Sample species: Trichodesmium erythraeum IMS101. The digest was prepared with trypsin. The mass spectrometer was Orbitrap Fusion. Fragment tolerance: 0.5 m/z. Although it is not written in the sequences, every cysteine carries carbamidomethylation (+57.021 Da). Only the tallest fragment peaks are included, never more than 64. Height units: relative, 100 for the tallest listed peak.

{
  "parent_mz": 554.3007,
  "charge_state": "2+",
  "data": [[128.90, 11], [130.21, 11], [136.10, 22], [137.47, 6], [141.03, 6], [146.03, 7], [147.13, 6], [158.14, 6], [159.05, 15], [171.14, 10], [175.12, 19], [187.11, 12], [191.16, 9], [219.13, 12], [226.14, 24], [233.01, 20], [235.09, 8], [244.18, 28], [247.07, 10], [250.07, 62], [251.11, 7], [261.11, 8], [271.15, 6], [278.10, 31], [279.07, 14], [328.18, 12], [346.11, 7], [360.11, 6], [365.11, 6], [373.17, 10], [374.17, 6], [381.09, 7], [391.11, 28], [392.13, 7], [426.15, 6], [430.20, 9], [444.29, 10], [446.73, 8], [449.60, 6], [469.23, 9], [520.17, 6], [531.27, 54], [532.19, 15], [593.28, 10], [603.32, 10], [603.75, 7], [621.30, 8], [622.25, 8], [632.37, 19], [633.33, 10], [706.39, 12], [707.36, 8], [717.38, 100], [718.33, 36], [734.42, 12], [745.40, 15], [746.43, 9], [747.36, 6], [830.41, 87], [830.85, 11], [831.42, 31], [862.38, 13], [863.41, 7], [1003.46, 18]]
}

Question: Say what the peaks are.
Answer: {"717.38": "y6", "830.41": "y7", "250.07": "a2", "531.27": "y5", "718.33": "y6 13C", "278.10": "b2", "391.11": "b3", "136.10": "immonium Y", "175.12": "y1", "532.19": "y5 13C", "159.05": "immonium W", "745.40": "b6-H2O", "328.18": "y3-NH3", "373.17": "b3-H2O", "444.29": "y4", "746.43": "b6-H2O 13C", "261.11": "b2-NH3", "392.13": "b3 13C", "271.15": "y2-NH3", "426.15": "y4-H2O", "158.14": "y1-NH3"}

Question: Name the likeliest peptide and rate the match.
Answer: NYLWSVGIR - confident

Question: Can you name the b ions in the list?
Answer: b2 and b3.

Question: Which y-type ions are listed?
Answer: y1, y4, y5, y6 and y7.

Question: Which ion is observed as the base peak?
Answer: The ion observed at m/z 717.38 is y6. It represents the last 6 residues (WSVGIR), charge 1+.

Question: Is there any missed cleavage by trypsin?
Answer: None.